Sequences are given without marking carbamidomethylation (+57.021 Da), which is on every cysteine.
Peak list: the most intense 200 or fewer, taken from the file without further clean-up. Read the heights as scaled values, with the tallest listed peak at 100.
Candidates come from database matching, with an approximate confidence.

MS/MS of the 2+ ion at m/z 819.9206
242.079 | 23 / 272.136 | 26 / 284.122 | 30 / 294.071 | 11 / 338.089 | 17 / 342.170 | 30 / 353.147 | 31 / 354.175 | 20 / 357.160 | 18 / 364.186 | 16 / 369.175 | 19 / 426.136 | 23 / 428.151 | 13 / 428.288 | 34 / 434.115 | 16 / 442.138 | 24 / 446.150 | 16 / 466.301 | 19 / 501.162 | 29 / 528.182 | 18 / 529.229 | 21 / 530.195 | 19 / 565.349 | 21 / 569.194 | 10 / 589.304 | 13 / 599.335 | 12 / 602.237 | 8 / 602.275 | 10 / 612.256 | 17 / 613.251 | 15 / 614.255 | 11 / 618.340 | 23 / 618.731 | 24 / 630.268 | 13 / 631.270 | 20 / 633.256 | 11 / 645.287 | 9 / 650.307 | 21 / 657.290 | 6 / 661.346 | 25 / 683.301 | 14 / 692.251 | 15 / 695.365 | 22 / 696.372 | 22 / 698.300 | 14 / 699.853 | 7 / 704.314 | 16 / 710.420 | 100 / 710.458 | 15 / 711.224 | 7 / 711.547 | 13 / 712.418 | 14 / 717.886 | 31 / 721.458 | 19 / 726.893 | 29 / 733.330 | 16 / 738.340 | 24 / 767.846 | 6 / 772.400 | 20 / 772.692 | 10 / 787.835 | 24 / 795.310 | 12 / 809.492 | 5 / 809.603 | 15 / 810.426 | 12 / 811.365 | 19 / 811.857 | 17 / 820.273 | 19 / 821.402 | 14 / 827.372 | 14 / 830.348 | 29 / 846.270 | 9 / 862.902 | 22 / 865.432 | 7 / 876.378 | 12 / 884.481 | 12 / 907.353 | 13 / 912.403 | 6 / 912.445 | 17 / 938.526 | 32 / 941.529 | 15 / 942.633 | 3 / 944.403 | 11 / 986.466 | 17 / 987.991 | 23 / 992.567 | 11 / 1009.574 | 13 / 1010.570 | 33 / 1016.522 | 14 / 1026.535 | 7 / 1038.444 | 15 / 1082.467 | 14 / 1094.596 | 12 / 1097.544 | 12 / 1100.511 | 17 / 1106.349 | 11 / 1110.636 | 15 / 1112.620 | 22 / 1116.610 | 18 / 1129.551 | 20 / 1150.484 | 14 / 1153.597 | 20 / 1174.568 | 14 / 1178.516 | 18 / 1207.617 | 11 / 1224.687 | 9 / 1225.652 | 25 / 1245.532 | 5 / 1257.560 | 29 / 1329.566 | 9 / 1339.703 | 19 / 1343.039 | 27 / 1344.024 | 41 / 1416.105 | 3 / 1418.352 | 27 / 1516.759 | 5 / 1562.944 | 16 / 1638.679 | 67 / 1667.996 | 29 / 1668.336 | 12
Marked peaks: 428.29: y4, 710.42: y7 +PNA, 809.49: y8 +V, 938.53: y9 +E, 1009.57: y10 +A, 1110.64: y11 +T, 1224.69: y12 +N, 1339.70: y13 +D, 726.89: y14(2+) +L, 529.23: b5, 630.27: b6 +T, 830.35: b8 +AE, 1207.62: y12-17, 661.35: y13-18(2+), 717.89: y14-18(2+), 612.26: b6-18, 613.25: b6-17, 683.30: b7-18, 912.40: b9-17, 614.26: b6-17 M+1
Proposed peptides:
* DALDNTAEVPNAALPK	very strong, 99%
Modified residues: none; Elemental formula: C70H115N19O26; Monoisotopic mass: 1637.8261 Da; Intensity explained: 21%; Measured neutral mass: 1637.827 Da; Order not shown by the fragments: D1-A2, P10-A12, A13-K16

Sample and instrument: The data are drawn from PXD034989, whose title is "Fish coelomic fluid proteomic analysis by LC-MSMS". Digestion: trypsin. Mass spectrometer: timsTOF Pro.